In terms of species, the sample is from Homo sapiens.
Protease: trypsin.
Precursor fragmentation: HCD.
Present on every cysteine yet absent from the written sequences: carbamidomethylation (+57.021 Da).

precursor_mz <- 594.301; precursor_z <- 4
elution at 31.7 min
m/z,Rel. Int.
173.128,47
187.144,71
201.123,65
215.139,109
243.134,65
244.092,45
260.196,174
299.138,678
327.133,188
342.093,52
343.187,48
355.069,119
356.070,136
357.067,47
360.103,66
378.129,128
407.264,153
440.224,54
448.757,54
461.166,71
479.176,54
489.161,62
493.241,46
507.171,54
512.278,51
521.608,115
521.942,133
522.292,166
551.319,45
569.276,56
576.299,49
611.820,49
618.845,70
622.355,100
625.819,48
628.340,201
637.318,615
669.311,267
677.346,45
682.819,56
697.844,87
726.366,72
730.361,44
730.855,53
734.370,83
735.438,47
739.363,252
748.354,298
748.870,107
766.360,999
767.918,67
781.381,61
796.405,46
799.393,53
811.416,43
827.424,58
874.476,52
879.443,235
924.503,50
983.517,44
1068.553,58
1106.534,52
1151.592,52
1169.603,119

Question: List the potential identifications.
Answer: YYWRPKNEISGTLEDDFLK, 0.99

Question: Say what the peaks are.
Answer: 260.196 -> y2 +LK | 407.264 -> y3 +F | 522.292 -> y4 +D | 637.318 -> y5 +D | 879.443 -> y7 +LE | 440.224 -> y7(2+) | 327.133 -> b2 +YY | 669.311 -> b4 +WR | 766.360 -> b5 +P | 569.276 -> b8(2+) +KNE | 625.819 -> b9(2+) +I | 697.844 -> b11(2+) +SG | 1106.534 -> y10-H2O | 748.354 -> b5-H2O | 739.363 -> b12-H2O(2+) | 796.405 -> b13-NH3(2+) | 299.138 -> a2 | 173.128 -> internal IS-CO | 187.144 -> internal TL-CO | 201.123 -> internal IS | 215.139 -> internal TL | 243.134 -> internal EI | 244.092 -> internal NE | 342.093 -> internal EDD-H2O | 343.187 -> internal WR | 360.103 -> internal EDD | 378.129 -> internal DDF | 507.171 -> internal EDDF

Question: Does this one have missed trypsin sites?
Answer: The sequence shows 1: after K6.

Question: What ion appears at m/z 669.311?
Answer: The m/z 669.311 peak is b4, meaning the first 4 residues (YYWR), charge 1+.

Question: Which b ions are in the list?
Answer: b2, b4, b5, b8, b9 and b11.

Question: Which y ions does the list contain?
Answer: y2, y3, y4, y5 and y7.